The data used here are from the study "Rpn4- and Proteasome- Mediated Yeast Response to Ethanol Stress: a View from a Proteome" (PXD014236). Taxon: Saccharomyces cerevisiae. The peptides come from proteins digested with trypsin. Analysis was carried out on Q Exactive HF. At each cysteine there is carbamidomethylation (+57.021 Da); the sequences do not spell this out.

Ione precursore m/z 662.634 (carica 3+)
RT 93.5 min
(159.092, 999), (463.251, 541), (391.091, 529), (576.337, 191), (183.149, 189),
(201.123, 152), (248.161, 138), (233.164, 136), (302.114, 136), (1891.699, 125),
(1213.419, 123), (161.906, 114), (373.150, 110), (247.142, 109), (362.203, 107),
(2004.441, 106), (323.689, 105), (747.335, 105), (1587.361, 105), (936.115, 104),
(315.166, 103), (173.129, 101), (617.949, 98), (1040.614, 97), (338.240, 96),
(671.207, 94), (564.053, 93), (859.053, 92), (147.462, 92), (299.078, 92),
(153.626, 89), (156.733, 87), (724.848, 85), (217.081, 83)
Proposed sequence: CDDVSNLSWDAFITNTK (0.90)
Modified residues: only the fixed ones | Molecular formula: C85H128N22O31S | Calculated monoisotopic mass: 1984.8837 Da | Protein: Aminopeptidase Y (APE3, P37302) | Residues: 475-491 | Organism: Saccharomyces cerevisiae | Observed mass: 1984.880 Da | Specificity: one end was not made by the enzyme | Stretches of unproven order: C1-D3, V4-F12, T16-K17
Fragment matches:
* 159.092 = W immonium
* 463.251 = y4
* 391.091 = b3
* 576.337 = y5
* 201.123 = internal-LS
* 248.161 = y2
* 302.114 = internal-WD
* 373.150 = internal-WDA
* 362.203 = y3
* 315.166 = internal-SNL
* 173.129 = internal-LS-CO